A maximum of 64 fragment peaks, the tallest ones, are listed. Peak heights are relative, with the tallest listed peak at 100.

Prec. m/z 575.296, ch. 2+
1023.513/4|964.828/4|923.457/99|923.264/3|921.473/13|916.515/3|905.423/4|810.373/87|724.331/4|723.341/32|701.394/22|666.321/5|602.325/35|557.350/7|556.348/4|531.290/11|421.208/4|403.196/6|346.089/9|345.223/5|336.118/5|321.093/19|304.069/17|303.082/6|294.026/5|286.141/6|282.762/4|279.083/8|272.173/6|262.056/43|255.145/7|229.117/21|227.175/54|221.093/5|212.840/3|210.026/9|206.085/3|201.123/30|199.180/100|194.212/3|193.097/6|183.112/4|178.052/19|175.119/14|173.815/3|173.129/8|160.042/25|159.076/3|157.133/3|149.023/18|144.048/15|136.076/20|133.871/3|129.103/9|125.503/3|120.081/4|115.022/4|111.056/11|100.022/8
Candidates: {"LDGYVAGEGLR": "90%"}
Modified residues: none
Molecular formula: C50H80N14O17
Calculated monoisotopic mass: 1148.5826 Da
Explained intensity: 20%
Observed mass: 1148.577 Da
Order not fixed by the main ion series: L1-D2, G7-E8, G9-L10
Peak annotations:
y6 602.325
a2 201.123
y7 701.394
b2 229.117
Imm-Y 136.076
y1 175.119
y9 921.473
y5 531.290
b3 286.141
y3 345.223

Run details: Protein cleavage by trypsin. The spectra were recorded on Orbitrap Fusion. The software merged each recognised isotope cluster into one peak at charge 1.